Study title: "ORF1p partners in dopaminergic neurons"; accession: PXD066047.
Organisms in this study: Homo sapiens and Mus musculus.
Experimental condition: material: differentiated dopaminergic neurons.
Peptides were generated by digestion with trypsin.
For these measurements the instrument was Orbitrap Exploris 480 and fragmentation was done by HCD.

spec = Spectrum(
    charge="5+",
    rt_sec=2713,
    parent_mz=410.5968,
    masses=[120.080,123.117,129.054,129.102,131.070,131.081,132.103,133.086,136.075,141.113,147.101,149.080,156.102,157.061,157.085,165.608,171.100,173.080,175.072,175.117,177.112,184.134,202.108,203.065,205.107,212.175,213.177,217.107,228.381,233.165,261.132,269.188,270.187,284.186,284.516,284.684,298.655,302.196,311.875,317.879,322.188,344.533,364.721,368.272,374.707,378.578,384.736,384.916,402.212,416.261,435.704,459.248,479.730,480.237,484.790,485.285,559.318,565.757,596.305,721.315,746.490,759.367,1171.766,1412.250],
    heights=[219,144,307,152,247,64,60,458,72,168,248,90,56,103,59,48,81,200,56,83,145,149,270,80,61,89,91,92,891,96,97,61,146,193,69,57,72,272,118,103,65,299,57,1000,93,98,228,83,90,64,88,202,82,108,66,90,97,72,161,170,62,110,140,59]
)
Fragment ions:
y_1 +R: 175.117
y_2 +F: 322.188
y_3 +H: 459.248
y_4 +H: 596.305
y_4++: 298.655
y_5 +Y: 759.367
y_7++ +AQ: 479.730
y_9++ +GD: 565.757
b_2 +SD: 203.065
b_7: 721.315
y_6-NH3++: 435.704
a_2: 175.072
imm(F): 120.080
imm(Y): 136.075
Candidate: SDDGFKAVVGDAQYHHFR (firm, 99%)
Mods: none | Elemental formula: C91H129N27O28 | Monoisotopic mass: 2047.9500 Da | Mass error: -1.2 ppm | Matched intensity: 16% | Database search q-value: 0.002 | From protein: Galectin-7 (LGALS7, P47929) | Location: 94-111 | Taxon: Homo sapiens | Specificity: one end was not made by the enzyme